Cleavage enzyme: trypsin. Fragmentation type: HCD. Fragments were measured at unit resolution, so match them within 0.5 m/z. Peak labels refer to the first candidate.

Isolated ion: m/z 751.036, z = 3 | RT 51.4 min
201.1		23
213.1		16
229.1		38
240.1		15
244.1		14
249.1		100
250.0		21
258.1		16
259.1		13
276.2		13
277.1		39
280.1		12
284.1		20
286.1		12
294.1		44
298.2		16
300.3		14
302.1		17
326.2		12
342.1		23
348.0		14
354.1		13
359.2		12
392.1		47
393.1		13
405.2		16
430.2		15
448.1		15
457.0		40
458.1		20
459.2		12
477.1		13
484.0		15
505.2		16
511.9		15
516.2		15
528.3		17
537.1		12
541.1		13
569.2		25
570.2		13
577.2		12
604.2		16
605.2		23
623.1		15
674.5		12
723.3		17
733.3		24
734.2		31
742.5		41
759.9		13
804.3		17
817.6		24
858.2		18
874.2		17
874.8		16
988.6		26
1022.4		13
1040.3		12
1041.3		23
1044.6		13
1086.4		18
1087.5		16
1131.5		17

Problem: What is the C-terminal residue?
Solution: Lysine, symbol K.

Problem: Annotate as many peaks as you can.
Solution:
mz,ion
294.1,y2
457.0,y3
229.1,y3(2+)
604.2,y4
817.6,y14(2+)
874.2,y15(2+)
277.1,b2
392.1,b3
505.2,b4
1131.5,y9-NH3
249.1,a2
733.3,y5 or b6
759.9,y13(2+) or b14(2+)
804.3,y6 or b7
393.1,b3 M+1

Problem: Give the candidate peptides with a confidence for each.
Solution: YLDLLDANANTDKAEFYFK, almost certain

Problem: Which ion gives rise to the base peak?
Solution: Assignment for m/z 249.1: a2, i.e. the first 2 residues (YL), charge 1+, minus CO.

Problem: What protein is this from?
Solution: Rap phosphatase (rapP, R9RWQ9), residues 131 to 149.